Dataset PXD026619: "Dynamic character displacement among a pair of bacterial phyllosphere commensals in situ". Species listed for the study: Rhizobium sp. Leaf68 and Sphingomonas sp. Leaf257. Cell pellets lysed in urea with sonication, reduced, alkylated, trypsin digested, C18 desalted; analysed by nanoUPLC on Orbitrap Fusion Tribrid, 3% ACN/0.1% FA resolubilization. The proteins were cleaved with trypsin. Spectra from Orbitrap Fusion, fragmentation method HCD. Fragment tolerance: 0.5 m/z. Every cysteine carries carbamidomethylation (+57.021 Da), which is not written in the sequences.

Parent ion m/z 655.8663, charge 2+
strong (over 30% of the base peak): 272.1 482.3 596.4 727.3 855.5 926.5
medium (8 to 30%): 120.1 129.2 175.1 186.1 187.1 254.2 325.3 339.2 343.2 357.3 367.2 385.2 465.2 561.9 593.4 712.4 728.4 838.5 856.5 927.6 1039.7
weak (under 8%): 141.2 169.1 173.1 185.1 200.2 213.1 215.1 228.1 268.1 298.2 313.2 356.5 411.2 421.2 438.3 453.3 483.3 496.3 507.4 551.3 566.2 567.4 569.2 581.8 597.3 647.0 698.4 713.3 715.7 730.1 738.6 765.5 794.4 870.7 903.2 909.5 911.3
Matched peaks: y1 +R = 175.1, y4 +PPI = 482.3, y5 +N = 596.4, y6 +M = 727.3, y7 +Q = 855.5, y8 +A = 926.5, y9 +L = 1039.7, b3 +LGT = 272.1, y4-17 = 465.2, y7-17 = 838.5, y10-18^2 = 561.9, b3-18 = 254.2, b5-18 = 438.3, b7-17 = 698.4, a4 = 357.3, b4-18 or y3-18 = 367.2, y3 or b4 = 385.2, prec-18^2 = 647.0, y4 M+1 = 483.3, y5 M+1 = 597.3, y6 M+1 = 728.4, y7 M+1 = 856.5, y8 M+1 = 927.6
Best match: LGTLAQMNPPIR
Assignment confidence: near certain, 99%
Monoisotopic mass: 1309.7176 Da; Bonds covered: 7 of 11; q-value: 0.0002; Precursor neutral mass: 1309.718 Da; Order not shown by the fragments: L1-T3, P9-I11